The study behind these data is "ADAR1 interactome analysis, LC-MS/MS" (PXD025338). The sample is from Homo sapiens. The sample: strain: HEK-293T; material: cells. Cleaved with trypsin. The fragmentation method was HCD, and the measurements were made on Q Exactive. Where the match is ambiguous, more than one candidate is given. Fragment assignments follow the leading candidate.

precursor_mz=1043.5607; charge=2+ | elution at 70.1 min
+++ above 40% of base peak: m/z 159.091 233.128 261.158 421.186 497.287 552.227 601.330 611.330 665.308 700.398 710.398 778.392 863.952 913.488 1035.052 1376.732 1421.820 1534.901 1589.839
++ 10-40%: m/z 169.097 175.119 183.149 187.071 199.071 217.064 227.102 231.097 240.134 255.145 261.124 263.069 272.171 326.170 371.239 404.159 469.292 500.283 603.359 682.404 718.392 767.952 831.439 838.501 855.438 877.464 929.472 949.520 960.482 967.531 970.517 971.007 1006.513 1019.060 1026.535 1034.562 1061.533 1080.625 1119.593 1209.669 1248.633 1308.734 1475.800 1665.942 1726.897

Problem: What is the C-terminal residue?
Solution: K (lysine).

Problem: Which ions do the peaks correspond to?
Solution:
421.19	y3
552.23	y4
665.31	y5
778.39	y6
877.46	y7
1006.51	y8
1119.59	y9
1248.63	y10
1376.73	y11
1475.80	y12
1589.84	y13
1726.90	y14
863.95	y14++
261.16	b2
497.29	b4
611.33	b5
710.40	b6
838.50	b7
967.53	b8
1080.63	b9
1209.67	b10
1308.73	b11
1421.82	b12
1534.90	b13
767.95	b13++
1665.94	b14
913.49	b15++
970.52	b16++
404.16	y3-NH3
855.44	y14-NH3++
949.52	b8-H2O
469.29	a4
682.40	a6
1034.56	precursor-H2O++
1035.05	precursor-NH3++

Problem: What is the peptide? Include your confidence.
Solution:
1) FLVHNVKELEVLLMC(cam)NK - very strong

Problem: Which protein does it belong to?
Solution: Large ribosomal subunit protein eL32 (RPL32, P62910), residues 77 to 93.

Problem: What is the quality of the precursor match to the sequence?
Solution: Error in ppm: -2.2 (calculated m/z 1043.5630).